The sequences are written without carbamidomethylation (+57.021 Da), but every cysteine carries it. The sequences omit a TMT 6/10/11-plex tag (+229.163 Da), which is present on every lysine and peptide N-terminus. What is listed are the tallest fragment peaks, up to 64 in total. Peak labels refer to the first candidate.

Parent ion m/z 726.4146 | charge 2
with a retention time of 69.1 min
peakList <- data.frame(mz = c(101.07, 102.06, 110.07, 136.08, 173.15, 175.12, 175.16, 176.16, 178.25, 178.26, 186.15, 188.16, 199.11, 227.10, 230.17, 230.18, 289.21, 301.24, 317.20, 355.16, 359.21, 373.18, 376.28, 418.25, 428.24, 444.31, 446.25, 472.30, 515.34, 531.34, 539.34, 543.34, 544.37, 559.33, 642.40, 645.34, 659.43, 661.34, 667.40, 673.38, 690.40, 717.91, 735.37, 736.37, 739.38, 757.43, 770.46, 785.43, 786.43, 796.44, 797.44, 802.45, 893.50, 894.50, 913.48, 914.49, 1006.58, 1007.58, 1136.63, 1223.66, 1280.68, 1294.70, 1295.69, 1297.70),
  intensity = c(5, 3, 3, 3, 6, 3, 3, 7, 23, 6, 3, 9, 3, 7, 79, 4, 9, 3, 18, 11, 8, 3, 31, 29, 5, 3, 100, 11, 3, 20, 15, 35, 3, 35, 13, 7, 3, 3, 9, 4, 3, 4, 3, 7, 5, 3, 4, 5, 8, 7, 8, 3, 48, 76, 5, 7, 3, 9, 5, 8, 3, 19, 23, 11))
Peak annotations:
376.28 → y1 +K
539.34 → y2 +Y
667.40 → y3 +Q
796.44 → y4 +E
893.50 → y5 +P
1006.58 → y6 +I
317.20 → b1 +S
446.25 → b2 +E
559.33 → b3 +I
785.43 → b5 +PE
913.48 → b6 +Q
428.24 → b2-H2O
289.21 → a1
418.25 → a2
531.34 → a3
757.43 → a5
199.11 → internal PE-CO
227.10 → internal PE
355.16 → internal PEQ
101.07 → imm Q
102.06 → imm E
136.08 → imm Y
230.17 → tag ion
Best match: SEIPEQYK
P(correct): 0.99
Modified residues: only the fixed ones | Mass error: +5.0 ppm | Matched intensity: 55% | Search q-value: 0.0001 | Protein's organism: Desulfitobacterium hafniense

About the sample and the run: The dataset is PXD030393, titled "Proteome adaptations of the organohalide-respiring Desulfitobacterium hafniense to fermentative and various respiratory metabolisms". The sample derives from Desulfitobacterium hafniense DCB-2. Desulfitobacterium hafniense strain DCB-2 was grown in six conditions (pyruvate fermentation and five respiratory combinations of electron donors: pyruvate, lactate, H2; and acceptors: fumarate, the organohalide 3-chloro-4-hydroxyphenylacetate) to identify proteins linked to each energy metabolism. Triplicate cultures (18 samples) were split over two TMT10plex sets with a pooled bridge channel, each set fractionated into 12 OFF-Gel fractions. Conditions of this sample: strain: DCB-2; material: cells; extract: OFF-Gel peptide fraction; fraction: 01. For digestion, trypsin was used. Spectra were acquired by HCD fragmentation; the instrument was Orbitrap Fusion Lumos.